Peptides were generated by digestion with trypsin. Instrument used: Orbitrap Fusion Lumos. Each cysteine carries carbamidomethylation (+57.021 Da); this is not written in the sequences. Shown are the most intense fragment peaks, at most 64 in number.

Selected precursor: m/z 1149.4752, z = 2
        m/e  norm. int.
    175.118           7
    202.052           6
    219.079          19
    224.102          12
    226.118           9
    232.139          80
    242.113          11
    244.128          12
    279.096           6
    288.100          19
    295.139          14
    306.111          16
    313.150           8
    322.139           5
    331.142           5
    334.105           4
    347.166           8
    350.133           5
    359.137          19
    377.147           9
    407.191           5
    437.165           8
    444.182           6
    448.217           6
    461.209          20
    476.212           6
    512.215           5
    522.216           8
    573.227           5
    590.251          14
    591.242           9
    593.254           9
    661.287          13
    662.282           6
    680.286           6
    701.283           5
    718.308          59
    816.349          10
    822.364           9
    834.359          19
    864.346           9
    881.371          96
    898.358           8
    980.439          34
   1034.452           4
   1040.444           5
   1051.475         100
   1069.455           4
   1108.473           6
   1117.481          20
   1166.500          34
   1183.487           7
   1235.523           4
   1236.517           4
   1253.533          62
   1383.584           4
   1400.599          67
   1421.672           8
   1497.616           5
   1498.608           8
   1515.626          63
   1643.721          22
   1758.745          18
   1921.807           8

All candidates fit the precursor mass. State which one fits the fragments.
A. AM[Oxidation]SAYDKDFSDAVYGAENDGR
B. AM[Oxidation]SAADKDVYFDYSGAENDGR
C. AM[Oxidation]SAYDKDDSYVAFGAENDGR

Result: A, AM[Oxidation]SAYDKDFSDAVYGAENDGR. Match counts for b and y ions: 23 for A, 12 for B and 18 for C.

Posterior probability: 0.99
Identified fragments: y1+ = 175.12, b2+ = 219.08, y2+ = 232.14, b3-CH4SO+ = 242.11, internal DK = 244.13, internal YD = 279.10, b3-H2O+ = 288.10, b3+ = 306.11, b4-CH4SO+ = 313.15, internal SAY = 322.14, y3+ = 347.17, internal AYD = 350.13, b4-H2O+ = 359.14, b4+ = 377.15, internal YDK = 407.19, internal SAYD = 437.17, y4-NH3+ = 444.18, y4+ = 461.21, b5-CH4SO+ = 476.21, internal YDKD = 522.22, y5-NH3+ = 573.23, y5+ = 590.25, b6-CH4SO+ = 591.24, y6+ = 661.29, y7-NH3+ = 701.28, y7+ = 718.31, y15++ = 822.36, b8-CH4SO+ = 834.36, y8-NH3+ = 864.35, y8+ = 881.37, b8+ = 898.36, y9+ = 980.44, y10-NH3+ = 1034.45, y19++ = 1040.44, y10+ = 1051.48, parent-CH4SO++ = 1117.48, y11+ = 1166.50, b11-CH4SO+ = 1183.49, y12-H2O+ = 1235.52, y12-NH3+ = 1236.52, y12+ = 1253.53, y13-NH3+ = 1383.58, y13+ = 1400.60, y14-H2O+ = 1497.62, y14-NH3+ = 1498.61, y14+ = 1515.63, y15+ = 1643.72, y16+ = 1758.75, y17+ = 1921.81